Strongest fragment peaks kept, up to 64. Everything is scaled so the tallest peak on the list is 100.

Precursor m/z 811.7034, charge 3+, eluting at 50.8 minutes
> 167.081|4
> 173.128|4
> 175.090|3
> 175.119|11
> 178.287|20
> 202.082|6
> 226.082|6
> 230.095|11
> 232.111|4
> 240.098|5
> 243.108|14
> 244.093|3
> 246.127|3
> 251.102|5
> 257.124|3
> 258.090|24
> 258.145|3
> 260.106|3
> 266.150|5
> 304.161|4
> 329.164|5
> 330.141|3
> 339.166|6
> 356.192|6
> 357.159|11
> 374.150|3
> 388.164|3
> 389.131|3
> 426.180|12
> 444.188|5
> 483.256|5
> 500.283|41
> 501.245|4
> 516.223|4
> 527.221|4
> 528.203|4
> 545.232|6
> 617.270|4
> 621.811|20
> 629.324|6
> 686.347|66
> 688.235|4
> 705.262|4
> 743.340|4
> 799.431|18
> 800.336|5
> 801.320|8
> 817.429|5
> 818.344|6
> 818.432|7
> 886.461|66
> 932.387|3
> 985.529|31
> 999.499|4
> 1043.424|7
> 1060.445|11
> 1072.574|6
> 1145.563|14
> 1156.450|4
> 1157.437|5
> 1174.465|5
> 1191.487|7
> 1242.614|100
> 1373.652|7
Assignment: SNQNTC[Carbamidomethyl]INQMPC[Carbamidomethyl]VSLGEPVER
Probability correct: 99%
Also possible: none close
Mods: carbamidomethylation on C6 and carbamidomethylation on C12; Chemical formula: C97H161N31O36S3; Bond coverage: 17 of 20; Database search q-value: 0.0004; Protein's organism: Escherichia coli; Measured neutral mass: 2432.088 Da
Peak assignments:
175.119  y1
202.082  b2
230.095  PC[Carbamidomethyl]-CO internal
232.111  QM-CO internal
243.108  NQ internal
258.090  PC[Carbamidomethyl] internal
258.145  SLG internal
260.106  QM internal
304.161  y2
330.141  b3
356.192  INQ internal
357.159  QMP internal
374.150  NQM internal
388.164  C[Carbamidomethyl]IN internal
389.131  MPC[Carbamidomethyl] internal
444.188  PC[Carbamidomethyl]VS internal
483.256  y4-NH3
500.283  y4
516.223  C[Carbamidomethyl]INQ internal
527.221  b5-H2O
528.203  b5-NH3
545.232  b5
621.811  y11 2+
629.324  y5
686.347  y6
688.235  b6-NH3
705.262  b6
799.431  y7
800.336  b7-H2O
801.320  b7-NH3
818.344  b7
886.461  y8
932.387  b8
985.529  y9
1043.424  b9-NH3
1060.445  b9
1145.563  y10
1174.465  b10-NH3
1191.487  b10
1242.614  y11
1373.652  y12

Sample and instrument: The sample was sourced from Escherichia coli. The sample: run type: fraction series; strain: K12; material: affinity pull-down eluate from cell lysate; genotype: SPA-tagged yacL; treatment: anti-FLAG pull-down, bait YacL; extract: sulfo-SDA crosslinked tryptic peptides, peptide size exclusion fraction; fraction: SEC fraction 09. Digest: trypsin. The spectra were recorded on Orbitrap Fusion Lumos.